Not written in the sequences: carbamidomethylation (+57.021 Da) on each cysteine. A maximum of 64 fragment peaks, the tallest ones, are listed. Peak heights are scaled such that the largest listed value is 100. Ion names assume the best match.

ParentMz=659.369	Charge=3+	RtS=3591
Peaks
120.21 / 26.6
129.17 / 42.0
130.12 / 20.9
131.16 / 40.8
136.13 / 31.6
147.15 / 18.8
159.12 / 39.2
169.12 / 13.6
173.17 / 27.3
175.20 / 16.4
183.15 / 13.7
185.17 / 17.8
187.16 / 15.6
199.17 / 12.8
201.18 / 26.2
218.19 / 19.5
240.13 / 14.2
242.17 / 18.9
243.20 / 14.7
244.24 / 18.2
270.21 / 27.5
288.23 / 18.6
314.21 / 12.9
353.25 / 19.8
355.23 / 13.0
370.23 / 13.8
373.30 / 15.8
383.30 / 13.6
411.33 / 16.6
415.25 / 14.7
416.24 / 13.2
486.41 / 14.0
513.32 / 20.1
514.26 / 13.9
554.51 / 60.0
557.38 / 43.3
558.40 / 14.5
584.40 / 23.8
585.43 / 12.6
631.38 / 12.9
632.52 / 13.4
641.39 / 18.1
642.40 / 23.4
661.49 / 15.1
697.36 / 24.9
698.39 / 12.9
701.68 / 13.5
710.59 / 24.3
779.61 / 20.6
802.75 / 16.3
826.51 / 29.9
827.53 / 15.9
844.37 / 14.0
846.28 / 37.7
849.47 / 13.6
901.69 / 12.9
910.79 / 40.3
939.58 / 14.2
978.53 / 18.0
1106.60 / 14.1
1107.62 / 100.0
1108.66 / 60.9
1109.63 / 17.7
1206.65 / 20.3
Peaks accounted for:
175.20: y1
513.32: y4
584.40: y5
697.36: y6
826.51: y7
939.58: y8
1107.62: y10
554.51: y10 2+
370.23: y10 3+
1206.65: y11
201.18: b2
288.23: b3
901.69: b17 2+
779.61: y14-H2O 2+
183.15: b2-H2O
270.21: b3-H2O
383.30: b4-H2O
631.38: b12-H2O 2+
173.17: a2
373.30: a4
698.39: y6 iso1
827.53: y7 iso1
1108.66: y10 iso1
Peptide call: ISSIQQIVPALELANSHR
Match confidence: 0.99
Modified residues: none
Formula: C86H146N26O27
Calculated mass: 1975.0851 Da
Backbone bonds with an ion: 10 of 17
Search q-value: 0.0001
Organism: Exaiptasia diaphana
Order not shown by the fragments: I1-S2, I4-I7, P9-A10, N15-H17

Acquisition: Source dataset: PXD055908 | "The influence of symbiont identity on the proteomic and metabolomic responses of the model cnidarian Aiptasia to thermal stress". The sample under study is from Exaiptasia diaphana. Sample conditions: material: host tissue fraction (symbionts removed). Proteolysis: trypsin. The spectra come from Orbitrap Fusion Lumos, and fragmentation was by HCD. Fragments were measured at unit resolution, so match them within 0.5 m/z.